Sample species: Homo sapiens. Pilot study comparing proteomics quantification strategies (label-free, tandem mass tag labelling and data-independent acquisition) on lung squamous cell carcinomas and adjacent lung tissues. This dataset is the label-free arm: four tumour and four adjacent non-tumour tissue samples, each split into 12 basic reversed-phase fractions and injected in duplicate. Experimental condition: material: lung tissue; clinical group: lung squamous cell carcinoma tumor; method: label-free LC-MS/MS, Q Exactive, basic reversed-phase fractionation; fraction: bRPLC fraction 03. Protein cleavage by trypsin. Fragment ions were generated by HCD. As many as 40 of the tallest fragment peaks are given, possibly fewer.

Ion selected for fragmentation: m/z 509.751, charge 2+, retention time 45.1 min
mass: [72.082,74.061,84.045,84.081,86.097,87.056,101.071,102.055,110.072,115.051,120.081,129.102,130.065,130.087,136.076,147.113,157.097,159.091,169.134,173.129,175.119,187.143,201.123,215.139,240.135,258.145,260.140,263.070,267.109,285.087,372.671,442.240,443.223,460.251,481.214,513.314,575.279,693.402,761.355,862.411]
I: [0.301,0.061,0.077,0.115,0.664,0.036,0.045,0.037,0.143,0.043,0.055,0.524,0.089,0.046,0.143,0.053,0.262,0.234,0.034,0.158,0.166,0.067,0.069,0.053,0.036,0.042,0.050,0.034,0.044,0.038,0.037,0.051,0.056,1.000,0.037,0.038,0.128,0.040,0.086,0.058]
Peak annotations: 175.119 (y1) | 460.251 (y4) | 575.279 (y5) | 761.355 (y6) | 862.411 (y7) | 157.097 (b1) | 258.145 (b2) | 442.240 (y4-H2O) | 443.223 (y4-NH3) | 372.671 (y6-NH3(2+)) | 240.135 (b2-H2O) | 129.102 (a1) | 74.061 (Imm-T) | 86.097 (Imm-L/I) | 159.091 (Imm-W)
ID: [Carbamyl]-LTWDPTSR
Est. probability: 0.99
Mods: carbamylation on the N-terminus
Cleavages seen: 5 of 7
From protein: Collagen alpha-1(XIV) chain (COL14A1, Q05707)
Position in protein: 553-560
Taxon: Homo sapiens